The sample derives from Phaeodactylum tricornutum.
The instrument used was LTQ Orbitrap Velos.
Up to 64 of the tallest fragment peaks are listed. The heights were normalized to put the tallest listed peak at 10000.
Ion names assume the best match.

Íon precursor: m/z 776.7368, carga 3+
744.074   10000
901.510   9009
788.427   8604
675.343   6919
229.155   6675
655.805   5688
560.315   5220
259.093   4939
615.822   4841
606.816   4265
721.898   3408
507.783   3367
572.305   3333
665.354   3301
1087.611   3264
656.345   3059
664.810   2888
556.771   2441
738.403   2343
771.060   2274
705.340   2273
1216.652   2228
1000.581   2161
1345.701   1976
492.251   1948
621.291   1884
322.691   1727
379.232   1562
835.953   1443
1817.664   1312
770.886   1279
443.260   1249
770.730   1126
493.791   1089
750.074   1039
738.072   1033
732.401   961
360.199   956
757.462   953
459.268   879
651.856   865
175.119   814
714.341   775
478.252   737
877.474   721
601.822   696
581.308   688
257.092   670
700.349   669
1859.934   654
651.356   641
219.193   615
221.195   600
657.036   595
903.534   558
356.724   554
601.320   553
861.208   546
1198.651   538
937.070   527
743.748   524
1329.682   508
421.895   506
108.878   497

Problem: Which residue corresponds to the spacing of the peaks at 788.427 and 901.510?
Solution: For a gap of 113.083, the match is leucine or isoleucine (L/I), with residue mass 113.084.

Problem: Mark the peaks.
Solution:
175.119 y1 +R
360.199 y3 +QG
459.268 y4 +V
560.315 y5 +T
675.343 y6 +D
788.427 y7 +I
901.510 y8 +L
1000.581 y9 +V
1087.611 y10 +S
1216.652 y11 +E
1345.701 y12 +E
492.251 b5++
556.771 b6++ +E
621.291 b7++ +E
664.810 b8++ +S
714.341 b9++ +V
770.886 b10++ +L
1198.651 y11-H2O
322.691 b3-H3PO4++
757.462 b4-H3PO4
379.232 b4-H3PO4++
443.260 b5-H3PO4++
507.783 b6-H3PO4++
572.305 b7-H3PO4++
615.822 b8-H3PO4++
655.805 b8-H2O++
665.354 b9-H3PO4++
705.340 b9-H2O++
721.898 b10-H3PO4++
835.953 b12-H3PO4++
744.074 prec-H3PO4+++
770.730 prec-H2O+++
771.060 prec-NH3+++
259.093 internal EE

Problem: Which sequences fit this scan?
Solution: [iTRAQ8plex]-RNS[Phospho]LQEESVLIDTVQGR (confidence 0.99)